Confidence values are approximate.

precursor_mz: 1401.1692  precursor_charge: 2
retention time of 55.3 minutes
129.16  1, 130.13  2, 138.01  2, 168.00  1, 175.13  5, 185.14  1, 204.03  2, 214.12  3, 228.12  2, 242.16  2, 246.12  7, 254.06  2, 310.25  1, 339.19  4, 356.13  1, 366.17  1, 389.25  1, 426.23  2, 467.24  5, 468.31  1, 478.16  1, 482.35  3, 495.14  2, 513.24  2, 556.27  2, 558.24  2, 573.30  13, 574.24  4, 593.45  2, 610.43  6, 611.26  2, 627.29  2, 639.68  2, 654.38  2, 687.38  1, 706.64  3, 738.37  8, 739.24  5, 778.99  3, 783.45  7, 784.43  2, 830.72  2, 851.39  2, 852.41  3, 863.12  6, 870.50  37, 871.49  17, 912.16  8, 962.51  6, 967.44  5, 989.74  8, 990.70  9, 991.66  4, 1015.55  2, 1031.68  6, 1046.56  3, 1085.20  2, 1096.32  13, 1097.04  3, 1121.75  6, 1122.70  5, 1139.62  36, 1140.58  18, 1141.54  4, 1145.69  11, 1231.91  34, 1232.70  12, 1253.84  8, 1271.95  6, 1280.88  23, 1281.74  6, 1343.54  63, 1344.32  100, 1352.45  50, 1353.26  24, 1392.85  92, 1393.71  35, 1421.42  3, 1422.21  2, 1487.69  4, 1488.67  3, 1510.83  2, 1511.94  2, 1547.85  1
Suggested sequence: QIPSSPLQQPAS(ph)PNHPGDSPLPTEAR
Probability: 80%
Also possible: -
Precursor neutral mass: 2800.324 Da
Fragment ions:
175.13 y(1)
214.12 a(2)
242.16 b(2)
246.12 y(2)
339.19 b(3)
426.23 b(4)
513.24 b(5)
573.30 y(5)
574.24 y(5) iso1
610.43 b(6)
611.26 b(6) iso1
778.99 y(15)-H3PO4++
783.45 y(7)
784.43 y(7) iso1
851.39 b(8)
852.41 y(8)-H2O
863.12 y(17)-H3PO4++
870.50 y(8)
871.49 y(8) iso1
912.16 y(17)++
962.51 b(9)-NH3
1096.32 y(21)-H3PO4++ or y(20)++
1139.62 y(11)
1140.58 y(11) iso1
1231.91 y(24)-H3PO4++ or y(23)++
1280.88 y(24)++
1352.45 prec-H3PO4++
1487.69 y(14)
1488.67 y(14) iso1

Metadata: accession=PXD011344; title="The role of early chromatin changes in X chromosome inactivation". organism=Mus musculus. Experimental condition: strain: TX1072 female embryonic stem cell line or derived clone; material: embryonic stem cell nuclear extract; extract: anti-FLAG immunoprecipitation, on-bead digest. Proteins were proteolysed with trypsin. Data were collected with HCD fragmentation on Orbitrap Fusion. Low-resolution MS/MS; allow 0.5 m/z on fragment masses.